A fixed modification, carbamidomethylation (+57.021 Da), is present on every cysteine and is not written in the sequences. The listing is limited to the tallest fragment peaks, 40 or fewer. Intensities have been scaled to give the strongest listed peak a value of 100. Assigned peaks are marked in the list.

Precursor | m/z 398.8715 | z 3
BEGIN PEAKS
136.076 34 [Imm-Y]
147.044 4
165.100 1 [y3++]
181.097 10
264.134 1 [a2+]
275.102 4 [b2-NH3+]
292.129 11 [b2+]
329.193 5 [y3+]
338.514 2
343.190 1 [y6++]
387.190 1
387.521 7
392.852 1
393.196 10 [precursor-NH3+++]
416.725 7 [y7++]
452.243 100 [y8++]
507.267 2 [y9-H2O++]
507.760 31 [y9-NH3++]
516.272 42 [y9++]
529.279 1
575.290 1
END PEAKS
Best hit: YQAFREAPGR (firm)
Elemental formula: C53H79N17O15
Monoisotopic mass: 1193.5942 Da
Intensity explained: 90%
Cleavages seen: 5 of 9
Precursor neutral mass: 1193.593 Da
Order not fixed by the main ion series: R5-A7, P8-R10

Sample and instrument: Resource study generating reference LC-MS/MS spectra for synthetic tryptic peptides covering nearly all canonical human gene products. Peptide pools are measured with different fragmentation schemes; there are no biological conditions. Sample details: run type: standard. Fragmentation was done with HCD. Sample: chemically synthesised peptides.